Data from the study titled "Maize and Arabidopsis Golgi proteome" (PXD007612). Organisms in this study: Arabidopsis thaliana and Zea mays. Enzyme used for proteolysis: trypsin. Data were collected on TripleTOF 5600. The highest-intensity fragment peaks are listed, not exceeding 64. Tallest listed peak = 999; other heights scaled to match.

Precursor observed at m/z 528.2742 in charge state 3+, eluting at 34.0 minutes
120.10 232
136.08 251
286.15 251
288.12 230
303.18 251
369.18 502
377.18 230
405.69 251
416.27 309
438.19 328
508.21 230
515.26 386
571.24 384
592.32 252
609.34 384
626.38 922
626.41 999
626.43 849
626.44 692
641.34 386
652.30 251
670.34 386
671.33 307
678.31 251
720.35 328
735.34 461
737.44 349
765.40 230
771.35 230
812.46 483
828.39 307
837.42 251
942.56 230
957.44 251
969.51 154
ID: SPGVDDVTGEPLIQR (highly likely, 90%)
Modifications: none | Chemical formula: C67H111N19O25 | Precursor error: +0.6 ppm | Matched intensity: 36% | Bonds covered: 6 of 14 | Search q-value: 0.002 | Measured neutral mass: 1581.801 Da | Order taken from the database: S1-D6, V7-T8, P11-L12, Q14-R15
Explained peaks:
626.41: y5
369.18: internal PGVD
812.46: y7
571.24: b6
737.44: y6-H2O
416.27: y3
828.39: b9
286.15: y2-NH3
303.18: y2
652.30: b7-H2O
957.44: b10
288.12: internal TGE